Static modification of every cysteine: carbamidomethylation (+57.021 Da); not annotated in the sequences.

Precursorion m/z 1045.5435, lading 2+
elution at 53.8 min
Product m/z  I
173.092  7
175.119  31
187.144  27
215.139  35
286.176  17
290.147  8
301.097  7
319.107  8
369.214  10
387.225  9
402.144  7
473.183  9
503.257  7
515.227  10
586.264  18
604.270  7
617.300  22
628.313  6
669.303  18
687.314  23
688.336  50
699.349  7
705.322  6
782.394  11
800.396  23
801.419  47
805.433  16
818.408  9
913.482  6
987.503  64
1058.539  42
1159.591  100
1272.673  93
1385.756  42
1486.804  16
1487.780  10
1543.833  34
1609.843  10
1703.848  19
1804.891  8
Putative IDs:
  TLATCGTIITAWLANNVDR (almost certain)
Calculated monoisotopic mass: 2089.0626 Da
Error: +4.7 ppm
Share of listed intensity explained: 88%
Bond coverage: 16 of 18
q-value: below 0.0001
Interpreted peaks: 173.09 [int. AT], 175.12 [y1], 187.14 [a2], 215.14 [b2], 286.18 [b3], 290.15 [y2], 301.10 [int. TCG-H2O], 319.11 [int. TCG], 369.21 [b4-H2O], 387.23 [b4], 503.26 [y4], 586.26 [b6-H2O], 617.30 [y5], 687.31 [b7-H2O], 688.34 [y6], 705.32 [b7], 800.40 [b8-H2O], 801.42 [y7], 818.41 [b8], 913.48 [b9-H2O], 987.50 [y8], 1058.54 [y9], 1159.59 [y10], 1272.67 [y11], 1385.76 [y12], 1486.80 [y13], 1543.83 [y14], 1703.85 [y15], 1804.89 [y16]

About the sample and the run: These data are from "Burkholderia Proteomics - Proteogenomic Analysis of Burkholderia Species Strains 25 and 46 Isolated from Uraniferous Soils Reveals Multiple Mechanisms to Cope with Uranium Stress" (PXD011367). The material is from Burkholderia sp. H5.7(2011). Experimental condition: strain: SRS-46; genome: SAMN08567954; material: cells; treatment: untreated (no uranium); dose: 0 µM uranium; time: 1 day; medium: 4 M medium with 0.04% yeast extract. Digestion was done with trypsin. The mass spectrometer used for acquisition was Q Exactive.